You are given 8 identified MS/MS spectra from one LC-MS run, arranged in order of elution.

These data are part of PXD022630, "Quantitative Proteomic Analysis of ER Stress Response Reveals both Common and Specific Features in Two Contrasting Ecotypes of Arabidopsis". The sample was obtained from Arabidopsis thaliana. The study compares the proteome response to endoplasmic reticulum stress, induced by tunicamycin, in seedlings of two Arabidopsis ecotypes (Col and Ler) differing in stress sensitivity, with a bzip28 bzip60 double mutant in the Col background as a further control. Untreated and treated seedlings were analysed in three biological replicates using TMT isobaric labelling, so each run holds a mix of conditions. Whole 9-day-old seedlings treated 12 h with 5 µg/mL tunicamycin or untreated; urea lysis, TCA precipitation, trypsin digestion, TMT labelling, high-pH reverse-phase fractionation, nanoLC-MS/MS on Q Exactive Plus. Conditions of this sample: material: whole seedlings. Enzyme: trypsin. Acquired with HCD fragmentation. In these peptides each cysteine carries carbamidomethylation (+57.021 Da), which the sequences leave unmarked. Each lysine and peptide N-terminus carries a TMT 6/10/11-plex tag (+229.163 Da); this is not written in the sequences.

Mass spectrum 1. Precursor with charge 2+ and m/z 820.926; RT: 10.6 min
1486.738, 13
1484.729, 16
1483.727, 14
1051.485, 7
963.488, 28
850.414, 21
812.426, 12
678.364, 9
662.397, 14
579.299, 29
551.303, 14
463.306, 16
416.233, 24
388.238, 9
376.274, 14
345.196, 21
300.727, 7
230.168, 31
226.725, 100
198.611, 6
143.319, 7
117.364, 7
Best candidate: DAYVGDEAQSK
Chance of being right: 0.99
Theoretical neutral mass: 1639.8459 Da; Intensity explained: 55%; Measured neutral mass: 1639.837 Da
Matched peaks: 230.17 = cleaved tag, 345.20 = b1, 376.27 = y1, 388.24 = a2, 416.23 = b2, 463.31 = y2, 551.30 = a3, 579.30 = b3, 662.40 = y4, 678.36 = b4, 850.41 = b6, 963.49 = y7

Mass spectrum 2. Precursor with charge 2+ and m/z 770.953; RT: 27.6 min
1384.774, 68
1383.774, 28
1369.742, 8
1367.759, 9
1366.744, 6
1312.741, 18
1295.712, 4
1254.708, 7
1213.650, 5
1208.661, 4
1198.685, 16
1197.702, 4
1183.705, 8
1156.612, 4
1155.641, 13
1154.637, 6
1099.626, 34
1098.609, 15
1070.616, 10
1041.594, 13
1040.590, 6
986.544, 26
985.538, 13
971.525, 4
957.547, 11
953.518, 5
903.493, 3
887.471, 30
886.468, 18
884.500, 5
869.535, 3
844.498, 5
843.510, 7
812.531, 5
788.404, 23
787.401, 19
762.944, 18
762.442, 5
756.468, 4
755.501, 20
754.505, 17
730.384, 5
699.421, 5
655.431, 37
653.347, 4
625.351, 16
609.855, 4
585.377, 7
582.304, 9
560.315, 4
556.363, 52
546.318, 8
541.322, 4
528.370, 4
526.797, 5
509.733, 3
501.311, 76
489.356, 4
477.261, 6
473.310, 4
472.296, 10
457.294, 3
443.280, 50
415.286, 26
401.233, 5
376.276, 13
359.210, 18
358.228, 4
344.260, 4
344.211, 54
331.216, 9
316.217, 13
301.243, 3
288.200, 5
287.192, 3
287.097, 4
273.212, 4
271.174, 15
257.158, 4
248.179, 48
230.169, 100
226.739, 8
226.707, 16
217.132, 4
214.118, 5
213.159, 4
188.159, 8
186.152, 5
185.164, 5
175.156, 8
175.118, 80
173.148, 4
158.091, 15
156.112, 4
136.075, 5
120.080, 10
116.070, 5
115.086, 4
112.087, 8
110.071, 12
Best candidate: NVLVVGGGDGGVLR
Chance of being right: 0.99
Theoretical neutral mass: 1539.8936 Da; Intensity explained: 45%; Measured neutral mass: 1539.891 Da
Matched peaks: 112.09 = imm R-NH3, 158.09 = y1-NH3, 175.12 = y1, 214.12 = int(VGG), 230.17 = cleaved tag, 271.17 = y2-NH3, 287.10 = int(GGGD), 288.20 = y2, 316.22 = a1, 344.21 = b1, 415.29 = a2, 443.28 = b2, 501.31 = y5, 528.37 = a3, 556.36 = b3, 655.43 = b4, 730.38 = y8, 754.51 = b5, 762.44 = precursor-NH3(2+), 787.40 = y9, 886.47 = y10, 985.54 = y11, 1040.59 = b9, 1154.64 = b11
Probable co-eluting peptide: ELLNGQSVVVVR/2 at m/z 771.46, with 472.30 = b2, 585.38 = b3, 699.42 = b4, 843.51 = y8, 884.50 = b6, 957.55 = y9, 971.53 = b7, 1070.62 = y10, 1183.71 = y11

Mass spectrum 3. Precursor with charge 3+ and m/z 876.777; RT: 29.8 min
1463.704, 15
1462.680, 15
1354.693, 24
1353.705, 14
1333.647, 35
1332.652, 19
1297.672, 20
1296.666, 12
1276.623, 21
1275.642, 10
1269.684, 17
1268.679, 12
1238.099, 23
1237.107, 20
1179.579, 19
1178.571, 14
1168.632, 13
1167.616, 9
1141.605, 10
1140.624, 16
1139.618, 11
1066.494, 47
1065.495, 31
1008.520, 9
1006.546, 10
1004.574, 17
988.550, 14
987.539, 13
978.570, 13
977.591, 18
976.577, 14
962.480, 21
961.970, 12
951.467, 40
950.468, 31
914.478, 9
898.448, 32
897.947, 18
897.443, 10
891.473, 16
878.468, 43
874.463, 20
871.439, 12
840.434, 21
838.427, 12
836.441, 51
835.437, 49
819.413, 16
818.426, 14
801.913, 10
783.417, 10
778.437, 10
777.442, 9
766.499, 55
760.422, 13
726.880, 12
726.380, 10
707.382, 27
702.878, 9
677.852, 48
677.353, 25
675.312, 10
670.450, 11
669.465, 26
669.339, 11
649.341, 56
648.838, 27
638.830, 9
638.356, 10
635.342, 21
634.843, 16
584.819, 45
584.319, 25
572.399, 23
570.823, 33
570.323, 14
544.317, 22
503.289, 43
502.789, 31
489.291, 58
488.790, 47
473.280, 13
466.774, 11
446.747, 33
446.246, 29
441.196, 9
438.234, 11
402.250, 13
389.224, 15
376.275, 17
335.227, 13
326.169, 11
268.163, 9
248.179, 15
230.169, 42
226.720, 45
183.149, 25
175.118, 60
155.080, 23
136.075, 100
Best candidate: YRVENLYEGPLDDQYANAIR
Chance of being right: 0.99
Theoretical neutral mass: 2627.3183 Da; Intensity explained: 43%; Species: Arabidopsis thaliana; Measured neutral mass: 2627.309 Da
Matched peaks: 136.08 = imm Y, 175.12 = y1, 230.17 = cleaved tag, 268.16 = int(GPL), 326.17 = int(PLD), 389.22 = b4(2+), 441.20 = int(PLDD), 446.25 = b5(2+), 446.75 = b5(2+) isotope, 473.28 = y4, 502.79 = b6(2+), 544.32 = y5, 584.32 = b7(2+), 648.84 = b8(2+), 677.35 = b9(2+), 707.38 = y6, 760.42 = b4-NH3, 777.44 = b4, 818.43 = y7-NH3, 835.44 = y7, 836.44 = y7 isotope, 874.46 = b5-NH3, 891.47 = b5, 897.44 = b13(2+), 897.95 = b13(2+) isotope, 898.45 = b13(2+) 2nd isotope, 950.47 = y8, 976.58 = a6, 987.54 = b6-NH3, 988.55 = b6-NH3 isotope, 1004.57 = b6, 1065.50 = y9, 1167.62 = b7, 1168.63 = b7 isotope, 1178.57 = y10, 1179.58 = y10 isotope, 1268.68 = a8, 1269.68 = a8 isotope, 1275.64 = y11, 1296.67 = b8, 1332.65 = y12, 1353.71 = b9

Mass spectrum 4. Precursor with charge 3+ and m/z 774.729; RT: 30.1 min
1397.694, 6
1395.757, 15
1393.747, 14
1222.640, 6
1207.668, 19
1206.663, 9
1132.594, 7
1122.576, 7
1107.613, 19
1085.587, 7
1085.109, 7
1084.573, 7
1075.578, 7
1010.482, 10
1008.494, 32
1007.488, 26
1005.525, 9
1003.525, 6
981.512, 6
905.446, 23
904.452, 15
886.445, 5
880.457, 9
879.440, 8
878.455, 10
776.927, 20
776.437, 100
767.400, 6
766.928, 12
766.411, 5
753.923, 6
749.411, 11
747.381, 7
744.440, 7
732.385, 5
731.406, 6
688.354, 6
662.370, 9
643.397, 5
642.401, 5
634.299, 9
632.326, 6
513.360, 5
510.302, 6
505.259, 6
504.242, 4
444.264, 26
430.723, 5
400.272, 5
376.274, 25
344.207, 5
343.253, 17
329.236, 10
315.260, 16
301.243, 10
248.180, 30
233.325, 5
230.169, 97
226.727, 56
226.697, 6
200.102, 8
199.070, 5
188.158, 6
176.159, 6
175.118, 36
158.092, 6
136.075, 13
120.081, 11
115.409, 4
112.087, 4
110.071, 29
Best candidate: MISTSEEIAQVGTISANGER
Chance of being right: 0.90
Theoretical neutral mass: 2321.1736 Da; Intensity explained: 28%; Measured neutral mass: 2321.165 Da
Matched peaks: 112.09 = imm R-NH3, 158.09 = y1-NH3, 175.12 = y1, 230.17 = cleaved tag, 662.37 = b4, 731.41 = b5-H2O, 749.41 = b5, 878.46 = b6, 886.45 = y9-H2O, 904.45 = y9, 981.51 = y19(2+), 1003.53 = y10, 1007.49 = b7, 1008.49 = b7 isotope

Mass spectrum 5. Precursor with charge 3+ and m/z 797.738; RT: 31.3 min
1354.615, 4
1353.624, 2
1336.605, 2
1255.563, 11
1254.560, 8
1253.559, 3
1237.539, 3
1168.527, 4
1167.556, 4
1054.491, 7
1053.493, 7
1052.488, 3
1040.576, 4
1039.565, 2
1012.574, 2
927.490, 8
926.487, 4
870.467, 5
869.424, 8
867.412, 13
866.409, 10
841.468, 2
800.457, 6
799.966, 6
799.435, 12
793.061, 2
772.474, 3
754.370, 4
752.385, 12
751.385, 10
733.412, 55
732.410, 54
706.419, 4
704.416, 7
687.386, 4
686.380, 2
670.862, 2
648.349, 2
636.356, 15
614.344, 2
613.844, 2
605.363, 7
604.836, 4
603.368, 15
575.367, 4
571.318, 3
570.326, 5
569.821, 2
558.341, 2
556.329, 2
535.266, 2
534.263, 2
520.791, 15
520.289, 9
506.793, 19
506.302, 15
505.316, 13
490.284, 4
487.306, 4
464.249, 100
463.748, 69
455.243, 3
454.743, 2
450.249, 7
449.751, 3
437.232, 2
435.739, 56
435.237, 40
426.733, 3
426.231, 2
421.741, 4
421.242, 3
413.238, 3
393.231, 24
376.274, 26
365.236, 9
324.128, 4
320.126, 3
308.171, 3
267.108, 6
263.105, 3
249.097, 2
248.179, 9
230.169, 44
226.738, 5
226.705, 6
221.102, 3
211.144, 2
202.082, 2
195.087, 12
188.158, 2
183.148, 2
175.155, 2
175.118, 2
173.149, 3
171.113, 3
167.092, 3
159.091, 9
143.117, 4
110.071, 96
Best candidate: YPIEHGIVSNWDDMEK
Chance of being right: 0.99
Theoretical neutral mass: 2390.1982 Da; Intensity explained: 52%; Measured neutral mass: 2390.192 Da
Matched peaks: 110.07 = imm H, 143.12 = int(GI-CO), 159.09 = imm W, 167.09 = int(HG-CO), 171.11 = int(GI), 183.15 = int(PI-CO), 195.09 = int(HG), 202.08 = int(SN), 211.14 = int(PI), 230.17 = cleaved tag, 249.10 = int(EH-H2O), 267.11 = int(EH), 308.17 = int(HGI), 324.13 = int(EHG), 365.24 = a1, 376.27 = y1, 393.23 = b1, 426.23 = b5-H2O(2+), 435.24 = b5(2+), 454.74 = b6-H2O(2+), 463.75 = b6(2+), 487.31 = y2-H2O, 490.28 = b2, 505.32 = y2, 520.29 = b7(2+), 534.26 = int(PIEHG), 569.82 = b8(2+), 575.37 = a3, 603.37 = b3, 636.36 = y3, 704.42 = a4, 732.41 = b4, 751.39 = y4, 866.41 = y5, 869.42 = b13-H2O(2+), 926.49 = b6, 1039.57 = b7, 1052.49 = y6, 1253.56 = y8

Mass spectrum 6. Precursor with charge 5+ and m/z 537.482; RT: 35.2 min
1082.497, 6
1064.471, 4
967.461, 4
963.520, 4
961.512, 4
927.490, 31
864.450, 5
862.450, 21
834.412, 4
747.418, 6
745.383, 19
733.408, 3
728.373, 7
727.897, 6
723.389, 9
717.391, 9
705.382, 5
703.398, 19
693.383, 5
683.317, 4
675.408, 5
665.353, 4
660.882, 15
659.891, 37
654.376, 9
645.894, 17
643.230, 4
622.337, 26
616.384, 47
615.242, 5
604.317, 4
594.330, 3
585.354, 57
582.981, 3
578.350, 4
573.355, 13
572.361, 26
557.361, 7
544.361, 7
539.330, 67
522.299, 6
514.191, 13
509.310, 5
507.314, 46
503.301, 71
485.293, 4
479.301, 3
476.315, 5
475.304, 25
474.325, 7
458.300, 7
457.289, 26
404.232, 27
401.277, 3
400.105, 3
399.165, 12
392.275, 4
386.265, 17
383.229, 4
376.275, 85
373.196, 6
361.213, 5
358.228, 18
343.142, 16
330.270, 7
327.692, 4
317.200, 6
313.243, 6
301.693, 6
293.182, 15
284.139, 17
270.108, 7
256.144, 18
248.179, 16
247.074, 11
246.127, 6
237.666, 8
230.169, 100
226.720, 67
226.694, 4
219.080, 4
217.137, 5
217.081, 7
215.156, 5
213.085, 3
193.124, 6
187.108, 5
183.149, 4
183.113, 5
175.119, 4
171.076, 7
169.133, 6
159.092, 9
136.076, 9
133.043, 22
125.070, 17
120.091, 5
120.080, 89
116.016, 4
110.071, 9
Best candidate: SSVLMDVKPWDDETDMK
Chance of being right: 0.99
Theoretical neutral mass: 2682.3853 Da; Intensity explained: 43%; Measured neutral mass: 2682.374 Da
Matched peaks: 159.09 = imm W, 230.17 = cleaved tag, 317.20 = b1, 376.28 = y1, 399.17 = int(PWD), 404.23 = b2, 475.30 = a3, 476.32 = a3 isotope, 485.29 = b3-H2O, 503.30 = b3, 507.31 = y2, 514.19 = int(PWDD), 572.36 = int(DVK), 573.36 = int(DVK) isotope, 616.38 = b4, 622.34 = y3, 643.23 = int(PWDDE), 659.89 = b8(2+), 683.32 = y9(2+), 703.40 = int(MDVK), 705.38 = y4-H2O, 723.39 = y4, 747.42 = b5, 834.41 = y5-H2O, 862.45 = b6, 961.51 = b7, 967.46 = y6, 1064.47 = y7-H2O, 1082.50 = y7

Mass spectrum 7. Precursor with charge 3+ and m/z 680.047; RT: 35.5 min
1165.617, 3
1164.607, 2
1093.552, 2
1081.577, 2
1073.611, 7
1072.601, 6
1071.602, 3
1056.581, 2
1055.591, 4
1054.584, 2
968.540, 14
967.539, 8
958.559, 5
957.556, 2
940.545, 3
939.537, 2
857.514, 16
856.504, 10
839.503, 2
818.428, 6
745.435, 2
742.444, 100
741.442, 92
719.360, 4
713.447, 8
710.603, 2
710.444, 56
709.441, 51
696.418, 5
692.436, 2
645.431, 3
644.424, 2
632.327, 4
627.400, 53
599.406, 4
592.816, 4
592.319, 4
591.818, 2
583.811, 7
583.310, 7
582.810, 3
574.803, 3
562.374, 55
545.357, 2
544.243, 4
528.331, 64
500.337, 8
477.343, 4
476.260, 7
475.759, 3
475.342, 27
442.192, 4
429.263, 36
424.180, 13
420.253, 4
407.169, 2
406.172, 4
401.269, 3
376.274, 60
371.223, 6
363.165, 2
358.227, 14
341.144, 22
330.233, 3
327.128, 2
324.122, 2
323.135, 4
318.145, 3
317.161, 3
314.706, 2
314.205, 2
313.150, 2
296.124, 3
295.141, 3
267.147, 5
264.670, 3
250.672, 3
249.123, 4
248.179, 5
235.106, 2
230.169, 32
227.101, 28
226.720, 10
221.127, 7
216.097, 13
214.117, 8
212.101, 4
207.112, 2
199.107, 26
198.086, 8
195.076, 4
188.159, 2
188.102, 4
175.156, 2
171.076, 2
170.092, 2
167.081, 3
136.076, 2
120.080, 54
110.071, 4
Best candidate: QAVVNPENTFFSVK
Chance of being right: 0.99
Theoretical neutral mass: 2037.1301 Da; Intensity explained: 66%; Measured neutral mass: 2037.119 Da
Matched peaks: 120.08 = imm F, 188.10 = int(NT-CO), 198.09 = int(NT-H2O), 199.11 = int(PE-CO), 207.11 = int(FS-CO), 212.10 = int(NP), 214.12 = int(VN), 216.10 = int(NT), 221.13 = int(TF-CO), 227.10 = int(PE), 230.17 = cleaved tag, 235.11 = int(FS), 249.12 = int(TF), 267.15 = int(FF-CO), 295.14 = int(FF), 323.14 = int(NPE-H2O), 330.23 = a1, 341.14 = int(NPE), 358.23 = b1, 363.17 = int(NTF), 376.27 = y1, 401.27 = a2, 429.26 = b2, 442.19 = int(PENT), 475.34 = y2, 500.34 = a3, 528.33 = b3, 562.37 = y3, 591.82 = y8-H2O(2+), 599.41 = a4, 627.40 = b4, 709.44 = y4, 713.45 = a5, 741.44 = b5, 856.50 = y5, 939.54 = y6-H2O, 957.56 = y6, 967.54 = b7, 1071.60 = y7, 1081.58 = b8, 1164.61 = b9-H2O

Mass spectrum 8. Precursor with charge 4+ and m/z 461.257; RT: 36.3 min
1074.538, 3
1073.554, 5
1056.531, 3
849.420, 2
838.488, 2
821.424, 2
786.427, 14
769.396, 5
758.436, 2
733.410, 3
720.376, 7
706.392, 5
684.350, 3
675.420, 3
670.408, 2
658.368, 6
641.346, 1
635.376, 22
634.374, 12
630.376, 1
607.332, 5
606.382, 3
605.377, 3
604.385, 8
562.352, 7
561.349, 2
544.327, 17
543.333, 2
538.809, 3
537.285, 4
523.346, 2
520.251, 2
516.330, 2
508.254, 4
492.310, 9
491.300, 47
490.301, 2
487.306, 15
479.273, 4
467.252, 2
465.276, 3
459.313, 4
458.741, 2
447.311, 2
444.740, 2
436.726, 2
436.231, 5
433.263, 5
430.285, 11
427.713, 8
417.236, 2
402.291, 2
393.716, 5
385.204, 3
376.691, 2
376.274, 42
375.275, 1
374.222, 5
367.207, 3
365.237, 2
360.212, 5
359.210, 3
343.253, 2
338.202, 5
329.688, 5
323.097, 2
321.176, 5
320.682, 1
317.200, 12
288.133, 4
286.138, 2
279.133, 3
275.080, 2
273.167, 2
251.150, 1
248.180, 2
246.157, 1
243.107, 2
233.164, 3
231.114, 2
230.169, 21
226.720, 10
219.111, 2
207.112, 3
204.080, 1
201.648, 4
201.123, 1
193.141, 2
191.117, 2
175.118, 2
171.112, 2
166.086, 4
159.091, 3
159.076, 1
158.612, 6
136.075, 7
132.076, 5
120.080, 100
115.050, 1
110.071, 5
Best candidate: SLNNQFASFIDK
Chance of being right: 0.99
Theoretical neutral mass: 1841.0089 Da; Intensity explained: 53%; Species: Homo sapiens; Measured neutral mass: 1840.999 Da
Matched peaks: 120.08 = imm F, 159.08 = int(AS), 191.12 = int(FA-CO), 219.11 = int(FA), 230.17 = cleaved tag, 243.11 = int(NQ), 246.16 = y2(2+), 317.20 = b1, 376.27 = y1, 402.29 = a2, 430.29 = b2, 491.30 = y2, 492.31 = y2 isotope, 516.33 = a3, 544.33 = b3, 604.39 = y3, 630.38 = a4, 641.35 = b4-NH3, 658.37 = b4, 758.44 = a5, 769.40 = b5-NH3, 786.43 = b5, 838.49 = y5, 1073.55 = b8-H2O, 1074.54 = b8-NH3